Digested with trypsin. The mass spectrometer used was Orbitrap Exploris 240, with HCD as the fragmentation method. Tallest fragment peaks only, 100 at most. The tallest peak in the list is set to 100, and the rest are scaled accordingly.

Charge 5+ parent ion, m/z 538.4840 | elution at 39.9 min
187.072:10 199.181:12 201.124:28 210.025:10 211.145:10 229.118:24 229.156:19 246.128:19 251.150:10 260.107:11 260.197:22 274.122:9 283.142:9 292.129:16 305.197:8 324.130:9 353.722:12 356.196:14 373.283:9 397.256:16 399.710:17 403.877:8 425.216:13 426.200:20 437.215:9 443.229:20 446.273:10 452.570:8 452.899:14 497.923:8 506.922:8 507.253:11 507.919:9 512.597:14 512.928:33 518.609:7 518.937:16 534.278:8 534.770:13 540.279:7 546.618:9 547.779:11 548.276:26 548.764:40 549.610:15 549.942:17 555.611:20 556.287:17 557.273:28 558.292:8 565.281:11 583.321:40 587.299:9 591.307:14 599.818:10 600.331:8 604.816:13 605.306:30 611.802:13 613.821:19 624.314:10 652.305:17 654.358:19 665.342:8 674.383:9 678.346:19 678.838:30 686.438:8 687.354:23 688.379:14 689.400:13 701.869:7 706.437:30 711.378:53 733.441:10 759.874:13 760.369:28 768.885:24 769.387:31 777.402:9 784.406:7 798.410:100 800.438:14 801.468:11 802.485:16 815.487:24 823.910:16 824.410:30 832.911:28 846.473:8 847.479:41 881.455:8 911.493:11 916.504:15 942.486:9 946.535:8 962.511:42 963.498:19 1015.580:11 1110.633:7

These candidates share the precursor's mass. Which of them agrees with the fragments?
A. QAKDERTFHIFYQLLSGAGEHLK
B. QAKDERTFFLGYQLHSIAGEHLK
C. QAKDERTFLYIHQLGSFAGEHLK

A = QAKDERTFHIFYQLLSGAGEHLK. Matched b and y ion counts: 17 for A, 5 for B and 5 for C.

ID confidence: very strong, 99%
Peaks accounted for:
y8	798.410
y7	711.378
y5	583.321
b9-NH3²⁺	548.764
b12³⁺	512.928
b12²⁺+i	769.387
b11-NH3²⁺	678.838
b10-NH3²⁺	605.306
b13-NH3²⁺	824.410
b9²⁺	557.273
b12-NH3²⁺	760.369
b13²⁺	832.911
internal-LS	201.124
b9-H2O²⁺	548.276
b12²⁺	768.885
b11²⁺	687.354
y2	260.197
b4	443.229
b4-NH3	426.200
b13³⁺	555.611
y6	654.358
b11-H2O²⁺	678.346
b10²⁺	613.821
y8²⁺	399.710
internal-YQ	292.129
b13-H2O²⁺	823.910
y3	397.256
y7²⁺	356.196
b4-H2O	425.216
b12-H2O²⁺	759.874
b10-H2O²⁺	604.816
y9	911.493
internal-GE	187.072
internal-HI	251.150
internal-GEHL	437.215
internal-GEH	324.130